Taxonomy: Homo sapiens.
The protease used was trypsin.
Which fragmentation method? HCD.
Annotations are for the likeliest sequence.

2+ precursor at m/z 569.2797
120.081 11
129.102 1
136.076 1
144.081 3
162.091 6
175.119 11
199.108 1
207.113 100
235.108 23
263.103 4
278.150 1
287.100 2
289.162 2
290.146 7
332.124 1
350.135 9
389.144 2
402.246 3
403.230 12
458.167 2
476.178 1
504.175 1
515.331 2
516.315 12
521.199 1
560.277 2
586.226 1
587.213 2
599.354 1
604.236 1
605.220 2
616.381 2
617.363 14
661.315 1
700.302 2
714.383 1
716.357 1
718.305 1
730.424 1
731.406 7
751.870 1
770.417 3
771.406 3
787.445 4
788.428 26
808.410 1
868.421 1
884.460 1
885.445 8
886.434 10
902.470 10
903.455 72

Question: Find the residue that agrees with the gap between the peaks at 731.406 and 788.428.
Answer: Delta = 57.022; match: glycine (G) (residue mass 57.021).

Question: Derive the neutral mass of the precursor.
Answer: 1136.545 Da, obtained as 2 × (m/z − 1.00728).

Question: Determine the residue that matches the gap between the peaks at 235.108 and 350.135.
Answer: Gap of 115.027 observed, consistent with residue mass 115.027 for aspartate (D).

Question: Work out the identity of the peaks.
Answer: y1 at 175.119 | y2 at 290.146 | y3 at 403.230 | y4 at 516.315 | y5 at 617.363 | y6 at 731.406 | y7 at 788.428 | y8 at 903.455 | b2 at 235.108 | b3 at 350.135 | b5 at 521.199 | y5-18 at 599.354 | y6-17 at 714.383 | y7-18 at 770.417 | y7-17 at 771.406 | y8-18 at 885.445 | y8-17 at 886.434 | b3-18 at 332.124 | b4-18 at 389.144 | b5-17 at 504.175 | b6-18 at 604.236 | b6-17 at 605.220 | b7-17 at 718.305 | a2 at 207.113 | precursor-18^2+ at 560.277 | internal-FD at 263.103 | internal-DGN at 287.100 | immonium F at 120.081

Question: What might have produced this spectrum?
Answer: SFDGNTLLN[Deamidated]R (confidence 99%)

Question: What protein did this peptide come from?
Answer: Tyrosine-protein phosphatase non-receptor type 12 (PTPN12, Q05209), residues 449 to 458.

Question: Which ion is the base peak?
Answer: The ion observed at m/z 207.113 is a2. It represents the first 2 residues (SF), charge 1+, minus CO.